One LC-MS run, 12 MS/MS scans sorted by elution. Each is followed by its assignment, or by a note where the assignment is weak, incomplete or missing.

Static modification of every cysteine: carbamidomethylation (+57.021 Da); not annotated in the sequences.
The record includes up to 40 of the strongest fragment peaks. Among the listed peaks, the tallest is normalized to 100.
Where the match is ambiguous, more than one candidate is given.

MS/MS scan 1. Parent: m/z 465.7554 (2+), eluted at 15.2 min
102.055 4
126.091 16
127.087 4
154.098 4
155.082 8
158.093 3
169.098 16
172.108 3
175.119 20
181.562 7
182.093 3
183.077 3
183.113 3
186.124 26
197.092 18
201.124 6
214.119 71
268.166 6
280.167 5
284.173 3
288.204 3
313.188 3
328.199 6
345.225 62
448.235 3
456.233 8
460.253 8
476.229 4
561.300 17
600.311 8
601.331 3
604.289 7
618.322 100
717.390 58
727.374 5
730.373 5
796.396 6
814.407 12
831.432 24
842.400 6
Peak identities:
175.119,y_1
345.225,y_2
460.253,y_3
561.300,y_4
618.322,y_5
717.390,y_6
831.432,y_7
214.119,b_2
313.188,b_3
158.093,y_1-17
328.199,y_2-17
600.311,y_5-18
814.407,y_7-17
197.092,b_2-17
186.124,a_2
126.091,immonium K(ac)-17
Interpretation: VNVGTDK[Acetyl]R
Reliability: 0.99
Explained intensity: 78% | Protein match: RNA polymerase-associated protein RTF1 (RTF1, P53064) | Observed mass: 929.496 Da | Stretches of unproven order: none

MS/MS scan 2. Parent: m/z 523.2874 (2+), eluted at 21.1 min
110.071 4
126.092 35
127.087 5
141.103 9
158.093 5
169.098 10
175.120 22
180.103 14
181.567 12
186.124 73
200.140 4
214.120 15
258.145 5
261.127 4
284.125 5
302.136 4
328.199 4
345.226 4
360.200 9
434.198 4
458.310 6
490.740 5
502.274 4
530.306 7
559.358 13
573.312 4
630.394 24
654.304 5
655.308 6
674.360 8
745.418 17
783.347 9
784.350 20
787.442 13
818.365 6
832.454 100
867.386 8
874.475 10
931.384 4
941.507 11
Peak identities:
175.120,y_1
345.226,y_2
458.310,y_3
559.358,y_4
630.394,y_5
745.418,y_6
832.454,y_7
214.120,b_2
158.093,y_1-17
328.199,y_2-17
284.125,b_3-17
186.124,a_2
302.136,int. VSD
126.092,immonium K(ac)-17
Interpretation: NVSDATIK[Acetyl]R
Reliability: 0.99
Explained intensity: 62% | Protein match: Uncharacterized protein YMR124W (YMR124W, P39523) | Observed mass: 1044.560 Da | Stretches of unproven order: N1-V2

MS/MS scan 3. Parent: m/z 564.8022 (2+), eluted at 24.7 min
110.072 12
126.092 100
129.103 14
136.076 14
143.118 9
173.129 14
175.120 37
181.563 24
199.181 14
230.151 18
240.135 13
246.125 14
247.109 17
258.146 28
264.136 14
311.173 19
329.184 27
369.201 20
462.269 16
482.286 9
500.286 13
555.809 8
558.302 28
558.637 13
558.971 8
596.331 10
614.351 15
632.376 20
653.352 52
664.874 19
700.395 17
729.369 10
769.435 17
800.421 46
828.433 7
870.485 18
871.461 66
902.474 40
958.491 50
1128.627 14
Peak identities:
175.120,y_1
369.201,y_3
482.286,y_4
596.331,y_5
653.352,y_6
800.421,y_7
871.461,y_8
958.491,y_9
258.146,b_2
329.184,b_3
240.135,b_2-18
311.173,b_3-18
143.118,a_1
230.151,a_2
110.072,immonium H
126.092,immonium K(ac)-17
Interpretation: K[Acetyl]SAFGNIGHR
Reliability: 0.98
Explained intensity: 57% | Protein match: Suppressor of yeast profilin deletion (SYP1, P25623) | Observed mass: 1127.590 Da | Stretches of unproven order: G8-H9

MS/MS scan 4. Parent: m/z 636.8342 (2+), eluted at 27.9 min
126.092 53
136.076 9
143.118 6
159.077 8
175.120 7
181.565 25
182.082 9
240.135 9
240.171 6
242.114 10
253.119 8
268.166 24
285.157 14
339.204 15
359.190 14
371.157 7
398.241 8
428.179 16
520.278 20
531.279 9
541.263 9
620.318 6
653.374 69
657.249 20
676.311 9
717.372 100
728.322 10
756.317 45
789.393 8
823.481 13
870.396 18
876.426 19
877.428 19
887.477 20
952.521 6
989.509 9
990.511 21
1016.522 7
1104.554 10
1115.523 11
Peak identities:
175.120,y_1
285.157,b_2
398.241,b_3
541.263,b_9-17^2
143.118,a_1
126.092,immonium K(ac)-17
Interpretation: K[Acetyl]NLSIDEQQR
Reliability: 0.90
Explained intensity: 14% | Protein match: Proteasome component ECM29 (ECM29, P38737) | Observed mass: 1271.654 Da | Stretches of unproven order: K1-N2, S4-Q9

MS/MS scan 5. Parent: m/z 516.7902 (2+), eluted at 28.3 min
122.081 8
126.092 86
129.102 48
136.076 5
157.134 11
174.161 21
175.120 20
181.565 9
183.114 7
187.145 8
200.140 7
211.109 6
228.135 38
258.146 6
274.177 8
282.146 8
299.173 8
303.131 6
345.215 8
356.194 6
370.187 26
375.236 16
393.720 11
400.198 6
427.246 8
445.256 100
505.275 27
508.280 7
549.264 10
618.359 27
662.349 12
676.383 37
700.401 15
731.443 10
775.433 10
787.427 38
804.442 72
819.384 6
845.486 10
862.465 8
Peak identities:
175.120,y_1
549.264,y_5
662.349,y_6
775.433,y_7
862.465,y_8
258.146,b_2
787.427,b_7
508.280,precursor-17^2
126.092,immonium K(ac)-17
Interpretation: K[Acetyl]SILSSEAR
Reliability: 0.90
Explained intensity: 25% | Protein match: Uncharacterized ATP-dependent helicase IRC20 (IRC20, Q06554) | Observed mass: 1031.566 Da | Stretches of unproven order: S5-E7

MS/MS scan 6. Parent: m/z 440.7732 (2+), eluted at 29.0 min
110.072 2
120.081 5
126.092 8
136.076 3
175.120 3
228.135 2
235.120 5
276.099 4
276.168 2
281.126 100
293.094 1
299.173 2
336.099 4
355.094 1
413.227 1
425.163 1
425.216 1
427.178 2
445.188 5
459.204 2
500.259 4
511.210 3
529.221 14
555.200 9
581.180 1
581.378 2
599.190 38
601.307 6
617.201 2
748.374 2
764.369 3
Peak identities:
175.120,y_1
581.378,y_5
Interpretation: [Acetyl]-TRPPLVR
Reliability: 0.90
Explained intensity: 2% | Protein match: Nucleus-vacuole junction protein 1 (NVJ1, P38881) | Observed mass: 879.532 Da | Stretches of unproven order: T1-R2, P3-V6

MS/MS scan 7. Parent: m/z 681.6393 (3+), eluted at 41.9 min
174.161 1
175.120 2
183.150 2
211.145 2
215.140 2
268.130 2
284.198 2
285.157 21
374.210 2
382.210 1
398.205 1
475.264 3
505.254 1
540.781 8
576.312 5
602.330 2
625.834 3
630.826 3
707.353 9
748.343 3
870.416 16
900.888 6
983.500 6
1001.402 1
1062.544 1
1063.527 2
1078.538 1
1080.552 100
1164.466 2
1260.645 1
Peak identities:
175.120,y_1
505.254,y_4
748.343,y_6
900.888,y_14^2
1001.402,b_8-18
1164.466,b_9-18
215.140,a_2
Interpretation: ELSEECRDYINEMQAR
Reliability: 0.90
Explained intensity: 8% | Protein match: Nucleolar complex protein 14 (NOP14, Q99207) | Observed mass: 2041.896 Da | Stretches of unproven order: E1-L2, S3-I10, N11-E12, M13-A15

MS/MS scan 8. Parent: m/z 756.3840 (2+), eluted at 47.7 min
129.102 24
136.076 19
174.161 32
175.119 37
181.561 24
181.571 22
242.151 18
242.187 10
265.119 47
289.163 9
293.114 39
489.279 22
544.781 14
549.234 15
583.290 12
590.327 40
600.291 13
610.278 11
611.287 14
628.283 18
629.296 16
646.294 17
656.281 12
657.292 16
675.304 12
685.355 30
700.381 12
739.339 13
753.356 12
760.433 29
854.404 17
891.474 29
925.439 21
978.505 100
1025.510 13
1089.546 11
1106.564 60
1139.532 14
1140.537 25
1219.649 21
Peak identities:
175.119,y_1
289.163,y_2
489.279,y_4
590.327,y_5
760.433,y_6
891.474,y_7
978.505,y_8
1106.564,y_9
1219.649,y_10
293.114,b_2
1089.546,y_9-17
544.781,y_9-18^2
265.119,a_2
242.151,int. LQ
136.076,immonium Y
Interpretation: EYLQSMK[Acetyl]TSINR
Reliability: 0.99
Explained intensity: 54% | Protein match: SED5-binding protein 2 (SFB2, P53953) | Observed mass: 1510.753 Da | Stretches of unproven order: E1-Y2, S9-I10

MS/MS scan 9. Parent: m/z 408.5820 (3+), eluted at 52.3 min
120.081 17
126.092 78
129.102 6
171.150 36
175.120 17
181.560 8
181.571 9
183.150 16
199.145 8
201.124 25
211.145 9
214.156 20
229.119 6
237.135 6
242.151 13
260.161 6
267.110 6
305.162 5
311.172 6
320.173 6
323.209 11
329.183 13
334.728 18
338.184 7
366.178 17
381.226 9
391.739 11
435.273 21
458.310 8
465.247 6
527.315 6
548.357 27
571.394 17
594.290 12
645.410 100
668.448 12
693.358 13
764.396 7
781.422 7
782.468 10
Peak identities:
175.120,y_1
435.273,y_3
548.357,y_4
645.410,y_5
323.209,y_5^2
782.468,y_6
391.739,y_6^2
527.315,y_9^2
242.151,b_2
329.183,b_3
305.162,y_2-17
311.172,b_3-18
214.156,a_2
183.150,int. PL-28
201.124,int. SL
211.145,int. PL
320.173,int. SLH-18
338.184,int. SLH
120.081,immonium F
126.092,immonium K(ac)-17
Interpretation: K[Acetyl]ASLHPLLFR
Reliability: 0.98
Explained intensity: 66% | Protein match: ATP-dependent helicase FUN30 (FUN30, P31380) | Observed mass: 1222.724 Da | Stretches of unproven order: L8-F9

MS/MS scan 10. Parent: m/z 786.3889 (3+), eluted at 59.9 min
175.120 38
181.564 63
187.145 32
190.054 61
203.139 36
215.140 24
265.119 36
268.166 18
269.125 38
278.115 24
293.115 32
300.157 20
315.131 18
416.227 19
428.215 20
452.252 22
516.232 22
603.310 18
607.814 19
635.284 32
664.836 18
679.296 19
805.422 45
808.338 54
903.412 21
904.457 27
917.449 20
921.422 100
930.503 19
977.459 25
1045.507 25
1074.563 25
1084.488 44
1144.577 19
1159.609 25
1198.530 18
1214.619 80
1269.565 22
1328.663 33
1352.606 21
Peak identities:
175.120,y_1
1214.619,y_9
607.814,y_9^2
1328.663,y_10
664.836,y_10^2
805.422,y_13^2
190.054,b_1
904.457,y_15-18^2
Interpretation: [Acetyl]-M[Oxidation]ITQDTPALNPTEEHYLK[Acetyl]R
Reliability: 0.90
Explained intensity: 26% | Protein match: PX domain-containing protein LEC1 (LEC1, Q06839) | Observed mass: 2356.145 Da | Stretches of unproven order: I2-T6, P7-L9, P11-K18

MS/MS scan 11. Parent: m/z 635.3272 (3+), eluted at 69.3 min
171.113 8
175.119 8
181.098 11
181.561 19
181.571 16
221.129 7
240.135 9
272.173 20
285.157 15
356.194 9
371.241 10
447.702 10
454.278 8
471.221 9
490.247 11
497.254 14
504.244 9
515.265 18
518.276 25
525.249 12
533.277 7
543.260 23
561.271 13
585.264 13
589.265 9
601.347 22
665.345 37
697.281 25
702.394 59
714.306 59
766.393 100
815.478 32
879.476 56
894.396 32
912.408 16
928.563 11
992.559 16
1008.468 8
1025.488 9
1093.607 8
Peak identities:
175.119,y_1
272.173,y_2
371.241,y_3
518.276,y_4
665.345,y_5
766.393,y_6
879.476,y_7
992.559,y_8
1093.607,y_9
285.157,b_2
356.194,b_3
471.221,b_4
585.264,b_5
714.306,b_6
912.408,b_8
1025.488,b_9
454.278,y_4-64
601.347,y_5-64
702.394,y_6-64
815.478,y_7-64
928.563,y_8-64
697.281,b_6-17
894.396,b_8-18
447.702,b_8-18^2
1008.468,b_9-17
504.244,b_9-18^2
Interpretation: K[Acetyl]NADNEPTLITFM[Oxidation]VPR
Reliability: 0.55
Other possibilities: [Acetyl]-KNADNEPTLITFM[Oxidation]VPR (prob. 0.40)
Protein match: L-2-aminoadipate reductase (LYS2, P07702) | Observed mass: 1902.960 Da

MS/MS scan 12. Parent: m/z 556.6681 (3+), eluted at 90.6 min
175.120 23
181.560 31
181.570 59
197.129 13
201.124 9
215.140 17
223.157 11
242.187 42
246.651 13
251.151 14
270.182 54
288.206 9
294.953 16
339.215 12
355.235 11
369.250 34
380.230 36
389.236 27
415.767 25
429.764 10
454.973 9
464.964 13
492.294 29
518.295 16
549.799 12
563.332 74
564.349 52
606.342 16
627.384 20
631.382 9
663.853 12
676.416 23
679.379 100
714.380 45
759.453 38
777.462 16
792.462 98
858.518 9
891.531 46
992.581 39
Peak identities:
175.120,y_1
288.206,y_2
564.349,y_4
679.379,y_5
792.462,y_6
891.531,y_7
992.581,y_8
251.151,b_2
492.294,b_4
246.651,b_4^2
563.332,b_5
676.416,b_6
777.462,b_7
389.236,b_7^2
759.453,b_7-18
380.230,b_7-18^2
858.518,b_8-18
429.764,b_8-18^2
223.157,a_2
197.129,int. LT-18
201.124,int. TV
215.140,int. LT
355.235,int. IAK[Acetyl]
Interpretation: HIAK[Acetyl]ALTVIDYLIR
Reliability: 0.99
Explained intensity: 63% | Protein match: Epsin-1 (ENT1, Q12518) | Observed mass: 1666.982 Da | Stretches of unproven order: H1-I2, A3-K4, Y11-L12

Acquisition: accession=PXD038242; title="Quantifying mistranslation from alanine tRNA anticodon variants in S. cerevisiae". The sample comes from Saccharomyces cerevisiae. Sample details: material: cells; medium: medium lacking leucine and uracil. The protease used was trypsin. Mass spectrometer: Orbitrap Eclipse. Fragmentation method: HCD.